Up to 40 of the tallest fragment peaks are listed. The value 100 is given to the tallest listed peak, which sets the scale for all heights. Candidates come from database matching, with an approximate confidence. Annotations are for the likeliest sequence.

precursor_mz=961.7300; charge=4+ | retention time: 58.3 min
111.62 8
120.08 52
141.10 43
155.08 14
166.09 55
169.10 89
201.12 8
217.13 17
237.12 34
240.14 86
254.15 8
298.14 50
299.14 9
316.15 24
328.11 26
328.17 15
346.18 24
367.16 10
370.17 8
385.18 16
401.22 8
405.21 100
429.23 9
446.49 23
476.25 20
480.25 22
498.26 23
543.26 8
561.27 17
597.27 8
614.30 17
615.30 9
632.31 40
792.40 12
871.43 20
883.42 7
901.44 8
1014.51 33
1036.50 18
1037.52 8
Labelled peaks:
y4 405.21
internal-APA 240.14
y1 166.09
immonium F 120.08
b3-H2O 298.14
internal-PFTSQA 632.31
y2 237.12
internal-PFT 346.18
b3 316.15
b5-H2O 498.26
y5 476.25
y10 1036.50
internal-PFTSQ 561.27
internal-PFT-H2O 328.17
b4 429.23
internal-GPTN 370.17
internal-PGV 254.15
internal-PGVF 401.22
Ranked matches:
1. DSILSLYGTGTIQQQSTPGVFMGPTNIPFTSQAPAAF with an M+1 precursor	doubtful, 30%
2. DSILSLYGTGTIQQQSTPGVFMGPTN(+0.98)IPFTSQAPAAF	doubtful, 10%
3. DSILSLYGTGTIQQQ(+0.98)STPGVFMGPTNIPFTSQAPAAF	doubtful, 5%
4. DSILSLYGTGTIQ(+0.98)QQSTPGVFMGPTNIPFTSQAPAAF	doubtful, 5%
Neutral mass: 3842.891 Da (M+1 peak)

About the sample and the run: The sample under study is from Homo sapiens. The data were collected using HCD fragmentation.